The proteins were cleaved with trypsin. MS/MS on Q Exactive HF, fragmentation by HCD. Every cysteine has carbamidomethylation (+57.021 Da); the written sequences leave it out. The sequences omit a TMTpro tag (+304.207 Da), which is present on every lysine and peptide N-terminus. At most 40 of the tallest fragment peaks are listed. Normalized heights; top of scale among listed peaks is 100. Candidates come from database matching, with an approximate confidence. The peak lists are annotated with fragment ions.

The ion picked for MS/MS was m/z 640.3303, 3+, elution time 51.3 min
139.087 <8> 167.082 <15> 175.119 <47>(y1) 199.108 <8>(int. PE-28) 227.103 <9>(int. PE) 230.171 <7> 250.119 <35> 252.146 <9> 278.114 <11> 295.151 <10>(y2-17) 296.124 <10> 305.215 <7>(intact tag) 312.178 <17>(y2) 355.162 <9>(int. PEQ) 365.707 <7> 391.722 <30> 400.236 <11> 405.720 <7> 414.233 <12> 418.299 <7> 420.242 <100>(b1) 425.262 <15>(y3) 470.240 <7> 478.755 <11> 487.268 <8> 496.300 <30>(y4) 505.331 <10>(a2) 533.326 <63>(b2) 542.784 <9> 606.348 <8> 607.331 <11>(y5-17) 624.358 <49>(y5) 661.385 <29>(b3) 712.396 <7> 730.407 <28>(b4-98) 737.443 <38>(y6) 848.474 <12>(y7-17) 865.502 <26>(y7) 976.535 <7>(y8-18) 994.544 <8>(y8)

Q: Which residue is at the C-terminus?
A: R, arginine.

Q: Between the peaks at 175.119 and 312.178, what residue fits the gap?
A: Observed 137.059, residue mass 137.059, matched to histidine (H).

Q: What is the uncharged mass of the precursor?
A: A neutral mass of 1917.969 Da follows from (m/z − 1.00728) × 3.

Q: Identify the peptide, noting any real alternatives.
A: {"DIQS[Phospho]PEQIQALHR": 0.99}

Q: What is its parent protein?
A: Transcription regulator protein BACH2 (Bach2, P97303), residues 715 to 727.

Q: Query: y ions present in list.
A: y1, y2, y3, y4, y5, y6, y7 and y8.

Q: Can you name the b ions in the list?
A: b1, b2 and b3.